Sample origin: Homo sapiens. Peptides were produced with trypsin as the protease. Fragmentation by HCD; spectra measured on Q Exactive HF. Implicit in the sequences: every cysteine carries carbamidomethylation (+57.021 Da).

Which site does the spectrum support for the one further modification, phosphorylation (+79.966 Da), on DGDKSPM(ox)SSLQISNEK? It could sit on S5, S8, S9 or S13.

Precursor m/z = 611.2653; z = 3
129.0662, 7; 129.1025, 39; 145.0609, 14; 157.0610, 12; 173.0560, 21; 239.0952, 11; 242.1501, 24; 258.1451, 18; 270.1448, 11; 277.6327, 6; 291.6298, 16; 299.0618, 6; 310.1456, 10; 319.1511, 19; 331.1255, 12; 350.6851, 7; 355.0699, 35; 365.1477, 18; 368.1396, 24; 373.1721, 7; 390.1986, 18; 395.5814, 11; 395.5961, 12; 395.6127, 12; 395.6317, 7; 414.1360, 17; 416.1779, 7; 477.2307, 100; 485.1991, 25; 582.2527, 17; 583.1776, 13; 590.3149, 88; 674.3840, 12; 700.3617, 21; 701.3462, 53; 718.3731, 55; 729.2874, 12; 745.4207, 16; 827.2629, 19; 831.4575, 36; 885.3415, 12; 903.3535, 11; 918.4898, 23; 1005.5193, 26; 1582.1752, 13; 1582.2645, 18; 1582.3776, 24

There is a fit between b7^2+ at 414.1360, b7 at 827.2629 and y9 at 1005.5193 and S5, and none between b7^2+ at 414.1360, b7 at 827.2629 and y9 at 1005.5193 and S8. b7 at 827.2629, y8 at 918.4898 and y9 at 1005.5193 will fit S5 but will not fit S9. Checked against y4 at 477.2307, y5 at 590.3149 and y6 at 718.3731: S5 fits, no fit for S13. It sits on S5: DGDKS(ph)PM(ox)SSLQISNEK.

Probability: 99%
Fragment annotation: 129.1025: y1-H2O, 145.0609: a2, 173.0560: b2, 242.1501: int LQ, 258.1451: y2-H2O, 291.6298: b6-H3PO4^2+, 331.1255: int SNE, 350.6851: y6-H2O^2+, 365.1477: b7-H3PO4^2+, 373.1721: y3-NH3, 390.1986: y3, 414.1360: b7^2+, 416.1779: b4, 477.2307: y4, 485.1991: b5-H3PO4, 582.2527: b6-H3PO4, 583.1776: b5, 590.3149: y5, 700.3617: y6-H2O, 701.3462: y6-NH3, 718.3731: y6, 729.2874: b7-H3PO4, 827.2629: b7, 831.4575: y7, 903.3535: b9-H3PO4, 918.4898: y8, 1005.5193: y9